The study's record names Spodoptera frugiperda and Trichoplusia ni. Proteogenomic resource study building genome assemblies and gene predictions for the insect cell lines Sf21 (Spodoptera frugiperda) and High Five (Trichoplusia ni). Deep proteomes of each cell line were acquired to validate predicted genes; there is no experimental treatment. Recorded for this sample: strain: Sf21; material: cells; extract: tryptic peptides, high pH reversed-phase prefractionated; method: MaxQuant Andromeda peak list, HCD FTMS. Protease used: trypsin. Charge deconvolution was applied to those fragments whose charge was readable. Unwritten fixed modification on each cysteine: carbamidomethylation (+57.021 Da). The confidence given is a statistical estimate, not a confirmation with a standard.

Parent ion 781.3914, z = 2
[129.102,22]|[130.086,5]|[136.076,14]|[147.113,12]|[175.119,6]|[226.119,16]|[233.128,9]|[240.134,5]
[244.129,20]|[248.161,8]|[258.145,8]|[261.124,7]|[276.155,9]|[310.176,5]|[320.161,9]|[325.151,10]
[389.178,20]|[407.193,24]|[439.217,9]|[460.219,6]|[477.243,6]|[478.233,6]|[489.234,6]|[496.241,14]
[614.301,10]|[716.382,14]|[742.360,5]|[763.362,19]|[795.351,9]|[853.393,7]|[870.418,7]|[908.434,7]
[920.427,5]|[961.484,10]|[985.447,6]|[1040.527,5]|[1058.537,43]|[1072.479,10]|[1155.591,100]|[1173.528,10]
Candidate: DKYPPGSTPEEITK [0.99]
Elemental formula: C69H108N16O25 | Error: +0.7 ppm | Bond coverage: 7 of 13 | Observed mass: 1560.768 Da
Peak assignments:
[129.102,22] y1-18|[130.086,5] y1-17|[136.076,14] imm. Y|[147.113,12] y1|[175.119,6] unknown|[226.119,16] b2-18|[233.128,9] internal YP-28|[240.134,5] unknown
[244.129,20] b2|[248.161,8] y2|[258.145,8] unknown|[261.124,7] internal YP|[276.155,9] unknown|[310.176,5] unknown|[320.161,9] unknown|[325.151,10] unknown
[389.178,20] b3-18|[407.193,24] b3|[439.217,9] unknown|[460.219,6] unknown|[477.243,6] unknown|[478.233,6] unknown|[489.234,6] unknown|[496.241,14] unknown
[614.301,10] unknown|[716.382,14] y6|[742.360,5] unknown|[763.362,19] unknown|[795.351,9] unknown|[853.393,7] unknown|[870.418,7] unknown|[908.434,7] unknown
[920.427,5] unknown|[961.484,10] y9|[985.447,6] unknown|[1040.527,5] y10-18|[1058.537,43] y10|[1072.479,10] unknown|[1155.591,100] y11|[1173.528,10] unknown